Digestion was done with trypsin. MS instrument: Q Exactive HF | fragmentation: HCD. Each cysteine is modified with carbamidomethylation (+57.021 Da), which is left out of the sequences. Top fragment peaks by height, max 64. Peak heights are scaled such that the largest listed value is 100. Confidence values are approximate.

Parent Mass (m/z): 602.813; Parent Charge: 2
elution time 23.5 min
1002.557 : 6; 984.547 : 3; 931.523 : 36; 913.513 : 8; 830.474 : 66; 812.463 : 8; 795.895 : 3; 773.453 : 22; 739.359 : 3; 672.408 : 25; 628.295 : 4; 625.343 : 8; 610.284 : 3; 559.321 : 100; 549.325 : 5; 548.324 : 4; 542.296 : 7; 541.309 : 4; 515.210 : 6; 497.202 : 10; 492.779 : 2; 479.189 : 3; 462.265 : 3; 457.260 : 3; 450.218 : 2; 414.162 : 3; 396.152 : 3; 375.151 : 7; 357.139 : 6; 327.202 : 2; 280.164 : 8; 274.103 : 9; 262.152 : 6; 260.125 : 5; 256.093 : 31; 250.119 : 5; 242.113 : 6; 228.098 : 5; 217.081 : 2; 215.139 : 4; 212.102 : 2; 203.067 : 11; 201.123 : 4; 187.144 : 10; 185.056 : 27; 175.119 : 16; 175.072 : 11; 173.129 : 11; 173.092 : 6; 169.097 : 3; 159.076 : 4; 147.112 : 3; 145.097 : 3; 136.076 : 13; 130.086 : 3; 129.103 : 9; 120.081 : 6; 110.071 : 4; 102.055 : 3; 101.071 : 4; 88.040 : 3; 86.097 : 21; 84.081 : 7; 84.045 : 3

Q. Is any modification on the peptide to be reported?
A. No modification to report.

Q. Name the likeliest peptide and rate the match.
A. DSATGTLPTVSR (confidence 0.99)

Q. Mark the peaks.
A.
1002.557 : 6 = y10; 984.547 : 3 = y10-18; 931.523 : 36 = y9; 913.513 : 8 = y9-18; 830.474 : 66 = y8; 812.463 : 8 = y8-18; 795.895 : 3 = unknown; 773.453 : 22 = y7; 739.359 : 3 = unknown; 672.408 : 25 = y6; 628.295 : 4 = b7-18; 625.343 : 8 = unknown; 610.284 : 3 = unknown; 559.321 : 100 = y5; 549.325 : 5 = unknown; 548.324 : 4 = unknown; 542.296 : 7 = y5-17; 541.309 : 4 = y5-18; 515.210 : 6 = b6-18; 497.202 : 10 = unknown; 492.779 : 2 = y10-18^2; 479.189 : 3 = unknown; 462.265 : 3 = y4; 457.260 : 3 = y9-18^2; 450.218 : 2 = unknown; 414.162 : 3 = b5-18; 396.152 : 3 = unknown; 375.151 : 7 = b4; 357.139 : 6 = b4-18; 327.202 : 2 = unknown; 280.164 : 8 = unknown; 274.103 : 9 = b3; 262.152 : 6 = y2; 260.125 : 5 = internal SAT; 256.093 : 31 = b3-18; 250.119 : 5 = unknown; 242.113 : 6 = internal SAT-18; 228.098 : 5 = unknown; 217.081 : 2 = unknown; 215.139 : 4 = internal TL; 212.102 : 2 = unknown; 203.067 : 11 = b2; 201.123 : 4 = internal TV; 187.144 : 10 = internal TL-28; 185.056 : 27 = b2-18; 175.119 : 16 = y1; 175.072 : 11 = a2; 173.129 : 11 = internal TV-28; 173.092 : 6 = internal AT; 169.097 : 3 = unknown; 159.076 : 4 = internal SA; 147.112 : 3 = unknown; 145.097 : 3 = internal AT-28; 136.076 : 13 = unknown; 130.086 : 3 = unknown; 129.103 : 9 = unknown; 120.081 : 6 = unknown; 110.071 : 4 = unknown; 102.055 : 3 = unknown; 101.071 : 4 = unknown; 88.040 : 3 = a1; 86.097 : 21 = immonium L/I; 84.081 : 7 = unknown; 84.045 : 3 = unknown

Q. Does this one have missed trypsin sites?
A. No missed cleavages.